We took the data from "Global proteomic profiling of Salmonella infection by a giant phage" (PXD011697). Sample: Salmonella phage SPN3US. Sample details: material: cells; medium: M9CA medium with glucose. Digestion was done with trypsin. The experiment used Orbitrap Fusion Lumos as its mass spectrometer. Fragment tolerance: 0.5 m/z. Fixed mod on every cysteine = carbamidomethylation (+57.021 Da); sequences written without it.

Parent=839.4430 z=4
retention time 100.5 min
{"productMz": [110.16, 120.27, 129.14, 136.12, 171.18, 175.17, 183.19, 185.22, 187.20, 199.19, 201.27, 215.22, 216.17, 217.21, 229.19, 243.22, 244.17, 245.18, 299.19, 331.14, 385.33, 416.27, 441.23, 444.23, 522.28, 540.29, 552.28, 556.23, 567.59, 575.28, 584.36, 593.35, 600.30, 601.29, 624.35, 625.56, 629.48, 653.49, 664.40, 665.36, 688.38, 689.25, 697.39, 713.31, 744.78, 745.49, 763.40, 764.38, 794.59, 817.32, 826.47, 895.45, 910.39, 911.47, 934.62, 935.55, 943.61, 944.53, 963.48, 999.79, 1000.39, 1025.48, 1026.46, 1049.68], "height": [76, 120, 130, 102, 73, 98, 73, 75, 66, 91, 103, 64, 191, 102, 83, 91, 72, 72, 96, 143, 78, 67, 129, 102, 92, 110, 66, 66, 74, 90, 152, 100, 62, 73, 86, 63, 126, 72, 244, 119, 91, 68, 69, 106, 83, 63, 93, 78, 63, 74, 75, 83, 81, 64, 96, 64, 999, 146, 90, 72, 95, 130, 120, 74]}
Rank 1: NTDIMIEPTLEVIPNSVSSITHHQ(+0.98)LPAALGR 98%
PTMs: deamidation on Q24
Elemental formula: C146H240N40O48S
Theoretical neutral mass: 3353.7289 Da
Precursor error: +4.2 ppm
Intensity explained: 42%
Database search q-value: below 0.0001
From protein: Uncharacterized protein (SPN3US_0031, G5DEC4)
Location: 401-431
Species: Salmonella phage
Precursor neutral mass: 3353.743 Da
Residues whose order the peaks leave open: N1-T2, P8-E11, N15-S16, V17-I20, T21-H22, P26-A27, A28-G30
Peaks accounted for: immonium H = 110.16; y1 = 175.17; y2-NH3 = 215.22; b2 = 216.17; b3 = 331.14; y4 = 416.27; b4 = 444.23; b5 = 575.28; y6 = 584.36; y11++ = 601.29; y18+++ or b11++ = 629.48; b6 = 688.38; y7 = 697.39; y15++ = 794.59; b7 = 817.32; y8 = 826.47; y17++ = 895.45; y18++ = 943.61; y9 = 963.48; y19++ = 1000.39; y20++ = 1049.68